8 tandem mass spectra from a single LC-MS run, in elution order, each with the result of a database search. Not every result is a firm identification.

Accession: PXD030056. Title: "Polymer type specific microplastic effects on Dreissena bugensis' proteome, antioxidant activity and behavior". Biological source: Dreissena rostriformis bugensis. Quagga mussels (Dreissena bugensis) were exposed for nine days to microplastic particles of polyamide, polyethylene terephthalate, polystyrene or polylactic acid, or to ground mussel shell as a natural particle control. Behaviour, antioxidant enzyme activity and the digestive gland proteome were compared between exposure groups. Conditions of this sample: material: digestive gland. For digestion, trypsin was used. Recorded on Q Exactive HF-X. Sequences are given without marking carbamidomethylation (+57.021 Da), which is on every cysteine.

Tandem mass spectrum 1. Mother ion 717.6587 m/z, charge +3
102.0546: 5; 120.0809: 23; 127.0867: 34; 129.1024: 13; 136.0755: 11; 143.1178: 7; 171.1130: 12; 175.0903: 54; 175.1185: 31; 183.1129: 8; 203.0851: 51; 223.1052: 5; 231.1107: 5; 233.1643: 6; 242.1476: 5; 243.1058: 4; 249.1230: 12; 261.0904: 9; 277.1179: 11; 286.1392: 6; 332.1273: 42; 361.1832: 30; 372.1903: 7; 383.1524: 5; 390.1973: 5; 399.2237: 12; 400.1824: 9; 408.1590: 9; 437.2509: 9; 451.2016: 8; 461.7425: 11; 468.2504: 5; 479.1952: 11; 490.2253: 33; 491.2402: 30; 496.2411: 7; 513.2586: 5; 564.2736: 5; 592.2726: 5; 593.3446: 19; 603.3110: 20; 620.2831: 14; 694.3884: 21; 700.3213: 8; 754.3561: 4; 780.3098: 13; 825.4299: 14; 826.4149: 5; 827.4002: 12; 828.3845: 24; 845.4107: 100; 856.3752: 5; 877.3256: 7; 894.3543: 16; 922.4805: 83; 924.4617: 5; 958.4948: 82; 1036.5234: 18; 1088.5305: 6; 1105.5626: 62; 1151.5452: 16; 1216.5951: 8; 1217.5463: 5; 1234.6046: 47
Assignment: unknown

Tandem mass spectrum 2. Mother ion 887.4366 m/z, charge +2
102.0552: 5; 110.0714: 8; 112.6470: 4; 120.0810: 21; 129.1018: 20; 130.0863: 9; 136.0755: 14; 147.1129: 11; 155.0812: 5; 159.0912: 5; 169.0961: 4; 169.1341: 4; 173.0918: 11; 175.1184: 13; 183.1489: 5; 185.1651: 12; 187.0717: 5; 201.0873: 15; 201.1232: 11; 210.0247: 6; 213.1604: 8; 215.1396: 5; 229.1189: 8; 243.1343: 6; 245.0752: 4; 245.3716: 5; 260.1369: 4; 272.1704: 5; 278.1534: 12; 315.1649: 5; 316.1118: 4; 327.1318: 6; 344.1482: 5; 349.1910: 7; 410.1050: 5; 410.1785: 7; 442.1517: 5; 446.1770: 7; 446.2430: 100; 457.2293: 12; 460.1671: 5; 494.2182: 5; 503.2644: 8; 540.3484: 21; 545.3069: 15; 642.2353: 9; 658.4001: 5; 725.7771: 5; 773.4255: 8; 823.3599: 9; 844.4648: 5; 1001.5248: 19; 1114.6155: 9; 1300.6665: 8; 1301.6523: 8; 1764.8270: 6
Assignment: AEDGTGEIDLDIVPAMK - 99%
Mods: none
Theoretical neutral mass: 1772.8502 Da
Share of listed intensity explained: 63%
Peaks accounted for:
102.0552: 5 immonium E; 110.0714: 8 unknown; 112.6470: 4 unknown; 120.0810: 21 unknown; 129.1018: 20 y1-H2O; 130.0863: 9 y1-NH3; 136.0755: 14 unknown; 147.1129: 11 y1; 155.0812: 5 unknown; 159.0912: 5 unknown; 169.0961: 4 int PA; 169.1341: 4 unknown; 173.0918: 11 a2; 175.1184: 13 unknown; 183.1489: 5 unknown; 185.1651: 12 int IV-CO; 187.0717: 5 int GE; 201.0873: 15 b2; 201.1232: 11 int ID-CO; 210.0247: 6 unknown; 213.1604: 8 int IV; 215.1396: 5 int EI-CO; 229.1189: 8 int ID; 243.1343: 6 int EI; 245.0752: 4 int ED; 245.3716: 5 unknown; 260.1369: 4 unknown; 272.1704: 5 unknown; 278.1534: 12 y2; 315.1649: 5 unknown; 316.1118: 4 b3; 327.1318: 6 unknown; 344.1482: 5 int DLD; 349.1910: 7 y3; 410.1050: 5 unknown; 410.1785: 7 unknown; 442.1517: 5 unknown; 446.1770: 7 unknown; 446.2430: 100 y4; 457.2293: 12 int IDLD; 460.1671: 5 unknown; 494.2182: 5 unknown; 503.2644: 8 unknown; 540.3484: 21 unknown; 545.3069: 15 y5; 642.2353: 9 b7-H2O; 658.4001: 5 y6; 725.7771: 5 unknown; 773.4255: 8 y7; 823.3599: 9 unknown; 844.4648: 5 unknown; 1001.5248: 19 y9; 1114.6155: 9 y10; 1300.6665: 8 y12; 1301.6523: 8 unknown; 1764.8270: 6 unknown

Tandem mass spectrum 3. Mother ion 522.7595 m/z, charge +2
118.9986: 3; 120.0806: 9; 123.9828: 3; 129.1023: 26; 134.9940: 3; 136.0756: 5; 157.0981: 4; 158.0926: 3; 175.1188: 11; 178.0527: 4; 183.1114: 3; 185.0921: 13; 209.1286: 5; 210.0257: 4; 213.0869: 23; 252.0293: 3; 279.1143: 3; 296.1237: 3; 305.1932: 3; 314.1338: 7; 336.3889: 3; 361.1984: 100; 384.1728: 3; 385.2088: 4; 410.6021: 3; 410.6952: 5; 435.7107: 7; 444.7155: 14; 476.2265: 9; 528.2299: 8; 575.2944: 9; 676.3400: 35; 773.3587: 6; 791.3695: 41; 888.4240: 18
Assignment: unidentified

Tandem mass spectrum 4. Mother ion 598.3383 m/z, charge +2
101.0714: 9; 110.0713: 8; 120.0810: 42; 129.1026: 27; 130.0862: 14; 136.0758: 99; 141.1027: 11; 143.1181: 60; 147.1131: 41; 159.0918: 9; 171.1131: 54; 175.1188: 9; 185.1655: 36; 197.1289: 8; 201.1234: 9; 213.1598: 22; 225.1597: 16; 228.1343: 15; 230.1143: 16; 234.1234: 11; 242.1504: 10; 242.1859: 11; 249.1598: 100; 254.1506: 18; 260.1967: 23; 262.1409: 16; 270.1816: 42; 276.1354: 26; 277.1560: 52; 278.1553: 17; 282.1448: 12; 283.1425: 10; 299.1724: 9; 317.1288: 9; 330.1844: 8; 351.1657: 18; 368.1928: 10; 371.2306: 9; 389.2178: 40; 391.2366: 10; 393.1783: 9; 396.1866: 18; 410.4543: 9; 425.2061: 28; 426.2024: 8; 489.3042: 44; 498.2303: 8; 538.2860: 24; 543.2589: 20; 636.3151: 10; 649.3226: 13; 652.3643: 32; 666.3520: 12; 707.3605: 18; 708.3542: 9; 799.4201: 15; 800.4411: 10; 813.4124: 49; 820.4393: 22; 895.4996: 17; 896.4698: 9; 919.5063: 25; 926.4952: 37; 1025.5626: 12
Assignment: YLVLANMLMK - 80%
Peaks accounted for:
101.0714: 9 unknown; 110.0713: 8 unknown; 120.0810: 42 unknown; 129.1026: 27 y1-H2O; 130.0862: 14 y1-NH3; 136.0758: 99 immonium Y; 141.1027: 11 unknown; 143.1181: 60 unknown; 147.1131: 41 y1; 159.0918: 9 unknown; 171.1131: 54 unknown; 175.1188: 9 unknown; 185.1655: 36 unknown; 197.1289: 8 unknown; 201.1234: 9 unknown; 213.1598: 22 unknown; 225.1597: 16 unknown; 228.1343: 15 unknown; 230.1143: 16 unknown; 234.1234: 11 unknown; 242.1504: 10 unknown; 242.1859: 11 unknown; 249.1598: 100 a2; 254.1506: 18 unknown; 260.1967: 23 unknown; 262.1409: 16 unknown; 270.1816: 42 unknown; 276.1354: 26 unknown; 277.1560: 52 b2; 278.1553: 17 y2; 282.1448: 12 unknown; 283.1425: 10 unknown; 299.1724: 9 int LAN; 317.1288: 9 int ANM; 330.1844: 8 unknown; 351.1657: 18 unknown; 368.1928: 10 unknown; 371.2306: 9 unknown; 389.2178: 40 unknown; 391.2366: 10 y3; 393.1783: 9 unknown; 396.1866: 18 unknown; 410.4543: 9 unknown; 425.2061: 28 unknown; 426.2024: 8 unknown; 489.3042: 44 b4; 498.2303: 8 unknown; 538.2860: 24 unknown; 543.2589: 20 unknown; 636.3151: 10 y5; 649.3226: 13 unknown; 652.3643: 32 unknown; 666.3520: 12 unknown; 707.3605: 18 y6; 708.3542: 9 unknown; 799.4201: 15 unknown; 800.4411: 10 unknown; 813.4124: 49 unknown; 820.4393: 22 y7; 895.4996: 17 unknown; 896.4698: 9 unknown; 919.5063: 25 y8; 926.4952: 37 unknown; 1025.5626: 12 unknown

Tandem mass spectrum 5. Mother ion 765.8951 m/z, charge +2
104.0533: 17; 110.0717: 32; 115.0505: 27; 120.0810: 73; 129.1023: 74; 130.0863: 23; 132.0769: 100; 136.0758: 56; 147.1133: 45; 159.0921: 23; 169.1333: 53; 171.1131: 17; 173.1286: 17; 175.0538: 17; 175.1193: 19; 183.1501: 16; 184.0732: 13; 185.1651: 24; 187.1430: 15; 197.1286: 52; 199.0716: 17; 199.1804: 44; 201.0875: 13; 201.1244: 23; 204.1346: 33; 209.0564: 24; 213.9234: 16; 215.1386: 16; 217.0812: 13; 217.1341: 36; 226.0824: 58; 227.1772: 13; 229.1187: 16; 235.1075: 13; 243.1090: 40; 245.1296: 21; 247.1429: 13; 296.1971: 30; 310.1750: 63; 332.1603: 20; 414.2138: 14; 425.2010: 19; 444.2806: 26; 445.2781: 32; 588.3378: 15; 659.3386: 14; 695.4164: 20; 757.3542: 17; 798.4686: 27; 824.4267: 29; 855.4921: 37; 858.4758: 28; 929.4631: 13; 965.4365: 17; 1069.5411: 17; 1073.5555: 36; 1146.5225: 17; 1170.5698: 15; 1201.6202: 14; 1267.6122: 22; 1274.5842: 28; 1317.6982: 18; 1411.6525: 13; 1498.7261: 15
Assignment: ESLDDIYHILQGK - 75%
Peaks accounted for:
104.0533: 17 unknown; 110.0717: 32 immonium H; 115.0505: 27 unknown; 120.0810: 73 unknown; 129.1023: 74 y1-H2O; 130.0863: 23 y1-NH3; 132.0769: 100 unknown; 136.0758: 56 immonium Y; 147.1133: 45 y1; 159.0921: 23 unknown; 169.1333: 53 unknown; 171.1131: 17 unknown; 173.1286: 17 unknown; 175.0538: 17 unknown; 175.1193: 19 unknown; 183.1501: 16 unknown; 184.0732: 13 unknown; 185.1651: 24 unknown; 187.1430: 15 unknown; 197.1286: 52 unknown; 199.0716: 17 b2-H2O; 199.1804: 44 unknown; 201.0875: 13 unknown; 201.1244: 23 unknown; 204.1346: 33 y2; 209.0564: 24 unknown; 213.9234: 16 unknown; 215.1386: 16 unknown; 217.0812: 13 b2; 217.1341: 36 unknown; 226.0824: 58 unknown; 227.1772: 13 unknown; 229.1187: 16 unknown; 235.1075: 13 unknown; 243.1090: 40 unknown; 245.1296: 21 unknown; 247.1429: 13 unknown; 296.1971: 30 unknown; 310.1750: 63 unknown; 332.1603: 20 unknown; 414.2138: 14 unknown; 425.2010: 19 unknown; 444.2806: 26 unknown; 445.2781: 32 y4; 588.3378: 15 unknown; 659.3386: 14 unknown; 695.4164: 20 y6; 757.3542: 17 unknown; 798.4686: 27 unknown; 824.4267: 29 unknown; 855.4921: 37 unknown; 858.4758: 28 y7; 929.4631: 13 unknown; 965.4365: 17 unknown; 1069.5411: 17 unknown; 1073.5555: 36 unknown; 1146.5225: 17 unknown; 1170.5698: 15 unknown; 1201.6202: 14 y10; 1267.6122: 22 unknown; 1274.5842: 28 unknown; 1317.6982: 18 unknown; 1411.6525: 13 unknown; 1498.7261: 15 unknown

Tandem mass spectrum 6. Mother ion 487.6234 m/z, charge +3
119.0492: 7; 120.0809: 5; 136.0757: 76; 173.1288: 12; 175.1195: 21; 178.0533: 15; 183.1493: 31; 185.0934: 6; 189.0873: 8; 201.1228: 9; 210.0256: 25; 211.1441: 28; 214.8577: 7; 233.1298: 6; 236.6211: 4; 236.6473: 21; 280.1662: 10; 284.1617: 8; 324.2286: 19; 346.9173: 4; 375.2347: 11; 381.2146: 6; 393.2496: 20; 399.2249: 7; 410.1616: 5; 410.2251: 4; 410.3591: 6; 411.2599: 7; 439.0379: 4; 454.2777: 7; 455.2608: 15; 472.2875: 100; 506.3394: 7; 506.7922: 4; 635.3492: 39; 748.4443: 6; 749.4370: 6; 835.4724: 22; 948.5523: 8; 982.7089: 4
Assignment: TSLPVKSIYPSLR - 90%
Mods: none
Theoretical neutral mass: 1459.8399 Da
Share of listed intensity explained: 71%
Peaks accounted for:
119.0492: 7 unknown; 120.0809: 5 unknown; 136.0757: 76 immonium Y; 173.1288: 12 int SL-CO; 175.1195: 21 y1; 178.0533: 15 unknown; 183.1493: 31 int LP-CO; 185.0934: 6 int PS; 189.0873: 8 b2; 201.1228: 9 int SL; 210.0256: 25 unknown; 211.1441: 28 int LP; 214.8577: 7 unknown; 233.1298: 6 unknown; 236.6211: 4 unknown; 236.6473: 21 y4²⁺; 280.1662: 10 unknown; 284.1617: 8 b3-H2O; 324.2286: 19 unknown; 346.9173: 4 unknown; 375.2347: 11 y3; 381.2146: 6 b4-H2O; 393.2496: 20 unknown; 399.2249: 7 b4; 410.1616: 5 unknown; 410.2251: 4 unknown; 410.3591: 6 unknown; 411.2599: 7 unknown; 439.0379: 4 unknown; 454.2777: 7 y4-H2O; 455.2608: 15 y4-NH3; 472.2875: 100 y4; 506.3394: 7 unknown; 506.7922: 4 unknown; 635.3492: 39 y5; 748.4443: 6 y6; 749.4370: 6 unknown; 835.4724: 22 y7; 948.5523: 8 unknown; 982.7089: 4 unknown

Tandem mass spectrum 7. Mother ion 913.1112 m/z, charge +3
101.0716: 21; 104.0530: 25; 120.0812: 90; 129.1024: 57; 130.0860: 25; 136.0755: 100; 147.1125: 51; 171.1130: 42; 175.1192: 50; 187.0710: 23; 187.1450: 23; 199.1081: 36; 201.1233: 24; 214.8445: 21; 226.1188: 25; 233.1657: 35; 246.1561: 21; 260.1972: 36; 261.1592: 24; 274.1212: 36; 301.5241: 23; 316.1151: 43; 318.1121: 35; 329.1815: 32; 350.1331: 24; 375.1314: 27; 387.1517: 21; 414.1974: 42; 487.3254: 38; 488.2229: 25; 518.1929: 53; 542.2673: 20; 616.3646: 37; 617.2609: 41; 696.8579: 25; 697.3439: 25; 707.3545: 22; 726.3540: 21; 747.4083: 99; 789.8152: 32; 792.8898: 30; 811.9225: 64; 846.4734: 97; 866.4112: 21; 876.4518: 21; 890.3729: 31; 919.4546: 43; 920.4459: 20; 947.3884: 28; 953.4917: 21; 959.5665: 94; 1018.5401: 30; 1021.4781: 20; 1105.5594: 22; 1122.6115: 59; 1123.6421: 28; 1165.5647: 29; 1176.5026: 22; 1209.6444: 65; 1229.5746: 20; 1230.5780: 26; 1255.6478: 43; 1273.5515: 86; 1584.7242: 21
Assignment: unidentified

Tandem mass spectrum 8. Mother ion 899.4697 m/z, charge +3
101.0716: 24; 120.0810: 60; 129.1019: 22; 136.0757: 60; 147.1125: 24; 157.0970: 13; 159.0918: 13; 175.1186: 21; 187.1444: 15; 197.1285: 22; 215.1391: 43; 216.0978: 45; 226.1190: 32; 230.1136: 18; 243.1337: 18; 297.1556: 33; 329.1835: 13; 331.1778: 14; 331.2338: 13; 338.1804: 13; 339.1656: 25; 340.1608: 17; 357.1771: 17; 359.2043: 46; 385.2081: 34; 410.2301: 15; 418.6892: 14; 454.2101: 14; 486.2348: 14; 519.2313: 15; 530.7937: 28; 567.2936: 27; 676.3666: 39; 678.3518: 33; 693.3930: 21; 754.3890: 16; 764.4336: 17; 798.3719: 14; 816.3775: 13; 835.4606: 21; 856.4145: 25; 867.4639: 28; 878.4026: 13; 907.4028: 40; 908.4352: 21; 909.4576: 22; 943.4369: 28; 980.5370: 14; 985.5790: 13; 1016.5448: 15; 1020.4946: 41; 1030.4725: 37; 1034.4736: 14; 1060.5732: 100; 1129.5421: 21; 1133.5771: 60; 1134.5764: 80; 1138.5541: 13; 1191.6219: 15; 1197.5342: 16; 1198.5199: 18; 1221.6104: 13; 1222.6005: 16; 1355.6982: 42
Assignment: ELNFVTISSTLATQMPQAAGAAYAIK - 90%
Mods: none
Theoretical neutral mass: 2695.3891 Da
Share of listed intensity explained: 36%
Peaks accounted for:
101.0716: 24 immonium Q; 120.0810: 60 immonium F; 129.1019: 22 y1-H2O; 136.0757: 60 immonium Y; 147.1125: 24 y1; 157.0970: 13 unknown; 159.0918: 13 unknown; 175.1186: 21 unknown; 187.1444: 15 unknown; 197.1285: 22 unknown; 215.1391: 43 a2; 216.0978: 45 unknown; 226.1190: 32 unknown; 230.1136: 18 unknown; 243.1337: 18 b2; 297.1556: 33 int PQA; 329.1835: 13 a3; 331.1778: 14 unknown; 331.2338: 13 y3; 338.1804: 13 unknown; 339.1656: 25 b3-H2O; 340.1608: 17 unknown; 357.1771: 17 b3; 359.2043: 46 unknown; 385.2081: 34 unknown; 410.2301: 15 unknown; 418.6892: 14 unknown; 454.2101: 14 unknown; 486.2348: 14 b4-H2O; 519.2313: 15 unknown; 530.7937: 28 y11²⁺; 567.2936: 27 unknown; 676.3666: 39 y7-NH3; 678.3518: 33 unknown; 693.3930: 21 y7; 754.3890: 16 unknown; 764.4336: 17 y8; 798.3719: 14 unknown; 816.3775: 13 unknown; 835.4606: 21 y9; 856.4145: 25 unknown; 867.4639: 28 unknown; 878.4026: 13 unknown; 907.4028: 40 unknown; 908.4352: 21 unknown; 909.4576: 22 unknown; 943.4369: 28 unknown; 980.5370: 14 unknown; 985.5790: 13 unknown; 1016.5448: 15 unknown; 1020.4946: 41 unknown; 1030.4725: 37 unknown; 1034.4736: 14 unknown; 1060.5732: 100 y11; 1129.5421: 21 unknown; 1133.5771: 60 unknown; 1134.5764: 80 unknown; 1138.5541: 13 unknown; 1191.6219: 15 y12; 1197.5342: 16 unknown; 1198.5199: 18 unknown; 1221.6104: 13 unknown; 1222.6005: 16 unknown; 1355.6982: 42 unknown